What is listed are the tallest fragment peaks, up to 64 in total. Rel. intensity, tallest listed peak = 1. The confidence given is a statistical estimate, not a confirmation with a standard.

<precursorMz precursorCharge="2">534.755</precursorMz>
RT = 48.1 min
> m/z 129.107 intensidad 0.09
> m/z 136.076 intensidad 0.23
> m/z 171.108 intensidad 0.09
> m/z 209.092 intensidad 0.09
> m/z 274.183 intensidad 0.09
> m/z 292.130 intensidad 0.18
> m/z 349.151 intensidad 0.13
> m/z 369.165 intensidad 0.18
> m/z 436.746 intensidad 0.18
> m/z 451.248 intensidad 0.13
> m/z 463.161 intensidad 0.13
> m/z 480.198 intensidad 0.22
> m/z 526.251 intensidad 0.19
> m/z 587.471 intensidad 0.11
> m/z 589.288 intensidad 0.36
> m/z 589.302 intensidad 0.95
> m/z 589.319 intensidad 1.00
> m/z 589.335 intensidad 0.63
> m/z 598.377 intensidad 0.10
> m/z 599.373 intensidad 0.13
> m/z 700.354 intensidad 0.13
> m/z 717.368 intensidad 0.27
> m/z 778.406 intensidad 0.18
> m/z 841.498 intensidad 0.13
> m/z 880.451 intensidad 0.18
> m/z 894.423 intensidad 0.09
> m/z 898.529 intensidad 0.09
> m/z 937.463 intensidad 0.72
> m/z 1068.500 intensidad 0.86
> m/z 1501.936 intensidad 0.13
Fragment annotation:
* 136.08 = imm Y
* 274.18 = y2
* 349.15 = GYQ internal
* 463.16 = b4-NH3
* 480.20 = b4
* 526.25 = p-NH3 2+
* 589.32 = y5
* 700.35 = y6-NH3
* 717.37 = y6
* 880.45 = y7
* 937.46 = y8
* 1068.50 = p
Rank 1: MGYQPMSVR (high, 90%)
Modified residues: none
Molecular formula: C45H73N13O13S2
Monoisotopic mass: 1067.4892 Da
Protein match: Small ubiquitin-related modifier (D915_003085, A0A2H1CJT1)
Protein's organism: Fasciola hepatica
Measured neutral mass: 1067.495 Da

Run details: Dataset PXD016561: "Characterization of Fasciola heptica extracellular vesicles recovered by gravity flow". Biological source: Fasciola hepatica. Recorded for this sample: material: extracellular vesicles from excretory-secretory products; time: adult stage, 5 h culture; extract: gravity flow dialysis isolation. Protease: trypsin.